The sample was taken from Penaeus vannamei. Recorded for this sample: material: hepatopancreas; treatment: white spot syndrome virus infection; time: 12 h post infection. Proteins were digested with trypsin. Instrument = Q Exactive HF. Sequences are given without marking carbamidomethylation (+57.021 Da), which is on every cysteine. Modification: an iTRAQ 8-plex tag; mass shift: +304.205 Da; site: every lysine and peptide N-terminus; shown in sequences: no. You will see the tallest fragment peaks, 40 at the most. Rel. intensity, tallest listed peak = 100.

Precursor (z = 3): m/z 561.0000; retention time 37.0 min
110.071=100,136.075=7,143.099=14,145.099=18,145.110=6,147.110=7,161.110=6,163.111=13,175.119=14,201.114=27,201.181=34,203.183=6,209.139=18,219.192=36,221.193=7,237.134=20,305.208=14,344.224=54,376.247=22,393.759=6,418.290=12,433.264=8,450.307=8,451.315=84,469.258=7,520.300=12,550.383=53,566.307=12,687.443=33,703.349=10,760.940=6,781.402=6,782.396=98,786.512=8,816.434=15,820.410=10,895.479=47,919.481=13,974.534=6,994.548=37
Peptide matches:
  AGSFDIVHVK (confident)
Modifications: only the fixed ones
Error: -2.3 ppm
Intensity explained: 67%
Species: Penaeus vannamei
Stretches of unproven order: F4-D5
Ion assignments:
| m/z | ion |
|---|---|
| 451.315 | y1 |
| 550.383 | y2 |
| 687.443 | y3 |
| 344.224 | y3^2 |
| 786.512 | y4 |
| 393.759 | y4^2 |
| 376.247 | b1 |
| 433.264 | b2 |
| 520.300 | b3 |
| 782.396 | b5 |
| 895.479 | b6 |
| 994.548 | b7 |
| 566.307 | b8^2 |
| 209.139 | int VH-CO |
| 237.134 | int VH |
| 110.071 | immonium H |